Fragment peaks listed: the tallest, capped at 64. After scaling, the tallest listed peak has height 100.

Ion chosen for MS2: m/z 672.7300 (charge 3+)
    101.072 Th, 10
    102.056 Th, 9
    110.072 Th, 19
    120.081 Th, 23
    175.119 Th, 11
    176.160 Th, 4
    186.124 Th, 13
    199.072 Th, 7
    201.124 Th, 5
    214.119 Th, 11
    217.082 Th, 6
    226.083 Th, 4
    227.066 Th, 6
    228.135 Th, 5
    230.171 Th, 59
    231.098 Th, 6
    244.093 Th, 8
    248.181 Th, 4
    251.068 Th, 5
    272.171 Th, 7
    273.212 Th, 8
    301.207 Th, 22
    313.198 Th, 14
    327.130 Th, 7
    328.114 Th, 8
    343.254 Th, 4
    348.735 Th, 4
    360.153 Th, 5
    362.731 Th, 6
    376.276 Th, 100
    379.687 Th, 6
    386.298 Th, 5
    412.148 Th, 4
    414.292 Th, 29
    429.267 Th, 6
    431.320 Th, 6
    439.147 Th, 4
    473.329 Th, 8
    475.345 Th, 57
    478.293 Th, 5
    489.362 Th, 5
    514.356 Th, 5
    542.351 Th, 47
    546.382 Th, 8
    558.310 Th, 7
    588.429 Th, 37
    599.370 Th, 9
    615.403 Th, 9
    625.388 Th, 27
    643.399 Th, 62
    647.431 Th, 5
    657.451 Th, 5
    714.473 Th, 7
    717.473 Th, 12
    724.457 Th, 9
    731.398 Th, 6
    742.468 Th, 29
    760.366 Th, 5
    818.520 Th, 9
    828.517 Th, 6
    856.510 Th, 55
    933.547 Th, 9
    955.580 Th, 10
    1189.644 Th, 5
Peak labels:
- imm. Q, 101.072
- imm. E, 102.056
- VN-28 internal, 186.124
- DT-18 internal, 199.072
- TV internal, 201.124
- VN internal, 214.119
- DT internal, 217.082
- VQ internal, 228.135
- cleaved tag, 230.171
- TE internal, 231.098
- QD internal, 244.093
- a1, 273.212
- b1, 301.207
- y1, 376.276
- a2, 386.298
- b2, 414.292
- y2, 475.345
- a3, 514.356
- b3, 542.351
- y3, 588.429
- a4, 615.403
- b4-18, 625.388
- b4, 643.399
- a5, 714.473
- y4, 717.473
- b5-18, 724.457
- b5, 742.468
- y5, 818.520
- a6, 828.517
- b6, 856.510
- y6, 933.547
- b7, 955.580
Leading candidate: [TMT6plex]-AIQTVNVQDTELVK[TMT6plex], probability 0.99
Molecular formula: C83[13C]8H156N20[15N]2O28
Monoisotopic mass: 2015.1669 Da
Matched intensity: 75%
Bond coverage: 13 of 13
Taxon: Mus musculus
Precursor neutral mass: 2015.168 Da
Order not shown by the fragments: none
Another precursor seems to contribute: [TMT6plex]-AGAESDGQFQFTGIK[TMT6plex] (3+, m/z 672.03): b3 429.267, y2 489.362, y3 546.382, b4 558.310, y4 647.431, b6 760.366

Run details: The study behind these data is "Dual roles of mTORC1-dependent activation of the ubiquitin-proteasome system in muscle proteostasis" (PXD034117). Organism: Mus musculus. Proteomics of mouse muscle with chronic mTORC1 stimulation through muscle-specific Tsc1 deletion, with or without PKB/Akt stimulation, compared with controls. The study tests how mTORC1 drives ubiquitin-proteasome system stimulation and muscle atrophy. Sample conditions: material: skeletal muscle. Digestion protease: trypsin. MS/MS acquired on Q Exactive HF.